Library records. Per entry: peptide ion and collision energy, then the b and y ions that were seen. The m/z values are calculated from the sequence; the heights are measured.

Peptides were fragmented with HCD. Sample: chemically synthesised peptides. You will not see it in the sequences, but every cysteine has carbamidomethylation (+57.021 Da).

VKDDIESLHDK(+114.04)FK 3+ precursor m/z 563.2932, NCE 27
1. 147.113, 4 "y1"
2. 228.171, 11 "b2"
3. 294.181, 4 "y2"
4. 343.198, 4 "b3"
5. 394.706, 13 "y5++"
6. 451.248, 2 "y6++"
7. 458.225, 3 "b4"
8. 494.764, 7 "y7++"
9. 519.267, 4 "b9++"
10. 536.319, 7 "y3"
11. 559.285, 7 "y8++"
12. 571.309, 1 "b5"
13. 576.780, 2 "b10++"
14. 615.828, 13 "y9++"
15. 651.346, 13 "y4"
16. 673.341, 11 "y10++"
17. 700.351, 1 "b6"
18. 730.854, 100 "y11++"
19. 771.383, 2 "b12++"
20. 787.383, 3 "b7"
21. 788.405, 13 "y5"
22. 794.902, 21 "y12++"
23. 900.467, 2 "b8"
24. 901.489, 3 "y6"
25. 988.521, 6 "y7"
26. 1117.564, 3 "y8"

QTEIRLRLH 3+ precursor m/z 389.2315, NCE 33
1. 156.077, 86 "y1"
2. 269.161, 13 "y2"
3. 347.727, 17 "y5++"
4. 404.269, 100 "y6++"
5. 449.267, 20 "b7++"
6. 468.791, 75 "y7++"
7. 505.809, 25 "b8++"
8. 519.314, 51 "y8++"
9. 538.346, 22 "y4"
10. 741.425, 8 "b6"

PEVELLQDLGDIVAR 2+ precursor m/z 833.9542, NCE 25
1. 175.119, 11 "y1"
2. 227.103, 48 "b2"
3. 246.156, 23 "y2"
4. 326.171, 44 "b3"
5. 345.224, 20 "y3"
6. 455.214, 52 "b4"
7. 458.309, 17 "y4"
8. 568.298, 66 "b5"
9. 573.336, 12 "y5"
10. 606.851, 1 "y11++"
11. 630.357, 52 "y6"
12. 671.372, 2 "y12++"
13. 681.382, 53 "b6"
14. 720.906, 9 "y13++"
15. 743.441, 35 "y7"
16. 785.428, 2 "y14++"
17. 809.440, 25 "b7"
18. 858.468, 64 "y8"
19. 924.467, 23 "b8"
20. 986.527, 100 "y9"
21. 1037.551, 15 "b9"
22. 1094.573, 4 "b10"
23. 1099.611, 75 "y10"
24. 1209.600, 10 "b11"
25. 1212.695, 37 "y11"
26. 1322.684, 8 "b12"
27. 1341.737, 30 "y12"
28. 1421.752, 9 "b13"
29. 1440.806, 22 "y13"
30. 1492.789, 4 "b14"
31. 1569.848, 3 "y14"

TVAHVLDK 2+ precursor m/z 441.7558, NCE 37
1. 147.113, 82 "y1"
2. 201.123, 93 "b2"
3. 262.140, 100 "y2"
4. 272.160, 5 "b3"
5. 306.179, 59 "y5++"
6. 341.698, 30 "y6++"
7. 375.224, 81 "y3"
8. 409.219, 43 "b4"
9. 474.292, 96 "y4"
10. 508.288, 20 "b5"
11. 611.351, 39 "y5"
12. 682.388, 81 "y6"
13. 736.399, 3 "b7"
14. 781.457, 5 "y7"

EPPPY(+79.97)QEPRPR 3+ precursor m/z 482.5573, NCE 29
1. 175.119, 2 "y1"
2. 227.103, 3 "b2"
3. 263.166, 17 "y4++"
4. 272.172, 3 "y2"
5. 327.688, 2 "y5++"
6. 391.717, 5 "y6++"
7. 513.232, 6 "y7++"
8. 525.326, 11 "y4"
9. 561.758, 71 "y8++"
10. 610.285, 100 "y9++"
11. 654.368, 2 "y5"
12. 782.427, 2 "y6"
13. 1025.456, 2 "y7"
14. 1122.509, 3 "y8"

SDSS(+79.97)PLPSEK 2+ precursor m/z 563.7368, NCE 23
1. 147.113, 13 "y1"
2. 203.066, 31 "b2"
3. 276.155, 6 "y2"
4. 290.098, 6 "b3"
5. 363.187, 8 "y3"
6. 457.097, 10 "b4"
7. 460.240, 100 "y4"
8. 462.707, 33 "y8++"
9. 667.233, 14 "b6"
10. 670.377, 53 "y6"
11. 837.375, 14 "y7"
12. 924.407, 39 "y8"

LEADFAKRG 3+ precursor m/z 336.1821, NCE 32
1. 216.140, 4 "y4++"
2. 232.140, 13 "y2"
3. 243.134, 4 "b2"
4. 289.674, 36 "y5++"
5. 347.188, 15 "y6++"
6. 360.235, 44 "y3"
7. 382.706, 11 "y7++"
8. 431.272, 100 "y4"
9. 447.227, 2 "y8++"
10. 578.341, 65 "y5"
11. 693.368, 48 "y6"
12. 764.405, 8 "y7"

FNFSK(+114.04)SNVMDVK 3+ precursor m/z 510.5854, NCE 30
1. 147.113, 55 "y1"
2. 246.181, 100 "y2"
3. 262.119, 86 "b2"
4. 296.162, 5 "y5++"
5. 361.208, 27 "y3"
6. 409.187, 14 "b3"
7. 492.249, 91 "y4"
8. 496.219, 5 "b4"
9. 517.769, 16 "y8++"
10. 561.285, 26 "y9++"
11. 591.317, 45 "y5"
12. 634.819, 33 "y10++"
13. 691.840, 6 "y11++"
14. 705.360, 24 "y6"
15. 792.392, 56 "y7"
16. 939.432, 4 "b7"
17. 1034.530, 6 "y8"
18. 1121.562, 11 "y9"

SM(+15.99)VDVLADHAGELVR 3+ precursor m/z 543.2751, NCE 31
1. 175.119, 13 "y1"
2. 235.075, 79 "b2"
3. 274.187, 2 "y2"
4. 334.143, 7 "b3"
5. 387.271, 7 "y3"
6. 391.219, 22 "y7++"
7. 448.733, 13 "y8++"
8. 449.170, 6 "b4"
9. 484.251, 27 "y9++"
10. 540.793, 57 "y10++"
11. 548.238, 2 "b5"
12. 573.336, 41 "y5"
13. 590.328, 43 "y11++"
14. 644.373, 42 "y6"
15. 647.841, 68 "y12++"
16. 697.375, 100 "y13++"
17. 781.432, 30 "y7"
18. 896.458, 30 "y8"
19. 967.496, 40 "y9"
20. 1080.580, 13 "y10"
21. 1179.648, 2 "y11"